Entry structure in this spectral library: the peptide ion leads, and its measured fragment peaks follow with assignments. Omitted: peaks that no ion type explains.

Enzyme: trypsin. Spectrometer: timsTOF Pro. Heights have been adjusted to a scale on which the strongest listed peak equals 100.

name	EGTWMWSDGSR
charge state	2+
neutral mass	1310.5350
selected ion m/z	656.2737
707.307[100] (y6)
838.349[63] (y7)
521.229[39] (y5)
1024.422[22] (y8)
319.167[14] (y3)
456.182[11] (b4-H2O)
689.292[6] (y6-H2O)
587.232[4] (b5-H2O)
434.194[4] (y4)
417.169[4] (y4-NH3)
1125.479[3] (y9)
1007.414[3] (y8-NH3)
504.204[3] (y5-NH3)
820.335[2] (y7-H2O)
Reliability: secure, 99%

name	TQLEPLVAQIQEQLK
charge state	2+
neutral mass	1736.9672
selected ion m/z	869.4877
1266.733[100] (y11)
472.241[63] (b4)
633.871[47] (y11 2+)
343.194[41] (b3)
698.392[28] (y12 2+)
1056.595[24] (y9)
758.440[18] (y6)
517.298[16] (y4)
645.350[16] (y5)
230.109[15] (b2)
781.442[11] (b7)
1508.850[11] (y13)
628.330[10] (y5-NH3)
Reliability: secure, 99%